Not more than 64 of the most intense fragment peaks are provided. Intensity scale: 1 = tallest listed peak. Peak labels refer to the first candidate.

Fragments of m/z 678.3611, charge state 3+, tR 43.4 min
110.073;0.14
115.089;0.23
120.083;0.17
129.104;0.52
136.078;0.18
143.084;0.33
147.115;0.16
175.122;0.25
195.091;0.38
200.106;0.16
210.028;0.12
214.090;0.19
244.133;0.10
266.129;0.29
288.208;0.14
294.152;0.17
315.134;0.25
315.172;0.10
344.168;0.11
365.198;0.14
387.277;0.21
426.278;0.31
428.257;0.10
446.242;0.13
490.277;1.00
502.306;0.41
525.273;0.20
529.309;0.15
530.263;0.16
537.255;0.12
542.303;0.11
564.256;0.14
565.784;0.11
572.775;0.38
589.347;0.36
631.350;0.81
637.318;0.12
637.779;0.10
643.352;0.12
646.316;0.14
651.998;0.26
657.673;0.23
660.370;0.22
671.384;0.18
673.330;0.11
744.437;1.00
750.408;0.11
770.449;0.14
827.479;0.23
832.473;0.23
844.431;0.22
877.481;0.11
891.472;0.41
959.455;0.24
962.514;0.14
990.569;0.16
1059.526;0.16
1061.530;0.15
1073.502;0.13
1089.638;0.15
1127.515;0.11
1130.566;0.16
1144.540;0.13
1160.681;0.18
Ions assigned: 115.089 a2 | 129.104 y1-H2O | 136.078 imm(Y) | 143.084 b2 | 147.115 y1 | 200.106 b3 | 244.133 internal SGV | 294.152 y2 | 315.134 b4 | 344.168 internal PVM[+15.9949] | 426.278 y4-CH4SO | 490.277 y4 | 525.273 b6 | 530.263 b11++ | 565.784 b12++ | 589.347 y5 | 671.384 y6-NH3 | 673.330 b15++ | 832.473 y8 | 1059.526 b11 | 1130.566 b12
Top hit: AAGDPIKGYEGAASGVVPVM[+15.9949]K
Confidence in the match: secure, 99%
Elemental formula: C89H145N23O29S
Monoisotopic mass: 2032.0299 Da
Share of listed intensity explained: 36%
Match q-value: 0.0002
Neutral mass: 2032.061 Da
Order taken from the database: P5-I6, K7-G11, S14-G15, P18-V19
Likely interfering peptide: KADLNTSNDNAM[+15.9949]LEDVIR (3+, m/z 679.01): 175.122 y1 | 288.208 y2 | 315.172 b3 | 387.277 y3 | 428.257 b4 | 502.306 y4 | 542.303 b5 | 631.350 y5 | 643.352 b6 | 744.437 y6 | 844.431 b8 | 891.472 y7 | 959.455 b9 | 962.514 y8 | 1073.502 b10 | 1144.540 b11

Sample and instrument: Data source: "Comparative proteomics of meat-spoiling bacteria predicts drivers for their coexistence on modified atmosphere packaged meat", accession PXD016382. The sample: material: bacterial cells; medium: meat simulation medium; time: exponential growth phase. The digesting enzyme was trypsin. The spectra come from Q Exactive HF-X, and fragmentation was by HCD.